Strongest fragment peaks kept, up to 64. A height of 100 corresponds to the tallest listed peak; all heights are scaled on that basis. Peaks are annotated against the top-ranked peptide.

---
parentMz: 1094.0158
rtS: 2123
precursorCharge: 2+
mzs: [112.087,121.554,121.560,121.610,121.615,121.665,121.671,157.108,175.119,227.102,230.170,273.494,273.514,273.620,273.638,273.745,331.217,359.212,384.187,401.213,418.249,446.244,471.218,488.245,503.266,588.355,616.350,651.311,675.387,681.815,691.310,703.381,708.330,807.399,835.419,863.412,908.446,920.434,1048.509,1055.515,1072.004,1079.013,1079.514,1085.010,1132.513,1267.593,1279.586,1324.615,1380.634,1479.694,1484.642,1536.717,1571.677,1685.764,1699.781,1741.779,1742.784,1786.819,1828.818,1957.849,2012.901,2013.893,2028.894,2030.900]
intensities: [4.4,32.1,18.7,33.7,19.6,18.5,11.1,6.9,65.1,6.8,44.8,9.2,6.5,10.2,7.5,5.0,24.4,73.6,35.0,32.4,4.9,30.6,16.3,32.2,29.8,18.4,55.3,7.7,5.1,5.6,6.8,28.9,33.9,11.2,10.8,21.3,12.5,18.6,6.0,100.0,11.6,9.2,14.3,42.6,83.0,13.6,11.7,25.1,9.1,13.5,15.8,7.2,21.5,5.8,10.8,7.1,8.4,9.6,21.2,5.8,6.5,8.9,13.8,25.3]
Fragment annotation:
175.119	y1 +R
401.213	y3 +PE
488.245	y4 +S
651.311	y5 +Y
708.330	y6 +G
807.399	y7 +V
908.446	y8 +T
1055.515	y9 +F
1267.593	y11 +PD
1324.615	y12 +G
1484.642	y13 +C[Carbamidomethyl]
1571.677	y14 +S
1741.779	y16 +GL
1828.818	y17 +S
359.212	b1 +[TMT6plex]-E
446.244	b2 +S
503.266	b3 +G
616.350	b4 +L
703.381	b5 +S
863.412	b6 +C[Carbamidomethyl]
920.434	b7 +G
1132.513	b9 +PD
1279.586	b10 +F
1380.634	b11 +T
1479.694	b12 +V
1536.717	b13 +G
1699.781	b14 +Y
1786.819	b15 +S
2012.901	b17 +PE
157.108	y1-H2O
384.187	y3-NH3
471.218	y4-NH3
691.310	y6-NH3
331.217	a1
418.249	a2
588.355	a4
675.387	a5
835.419	a6
1085.010	p-H2O++
227.102	int. PE
112.087	imm. R-NH3
230.170	intact tag
1742.784	y16 13C
2013.893	b17 13C
Assignment: [TMT6plex]-ESGLSC[Carbamidomethyl]GPDFTVGYSPER, probability 0.99
PTMs: a TMT 6/10/11-plex tag on the N-terminus and carbamidomethylation on C6; Formula: C91[13C]4H144N23[15N]O33S; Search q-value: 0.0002; Order not fixed by the main ion series: P8-D9, P16-E17

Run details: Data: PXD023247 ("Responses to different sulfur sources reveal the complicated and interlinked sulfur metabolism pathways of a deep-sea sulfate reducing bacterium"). The biological material was derived from Oceanidesulfovibrio marinus. Conditions of this sample: run type: fraction series; strain: CS1; material: cells. Digest: trypsin. Spectra were acquired by HCD fragmentation; the instrument was Q Exactive Plus.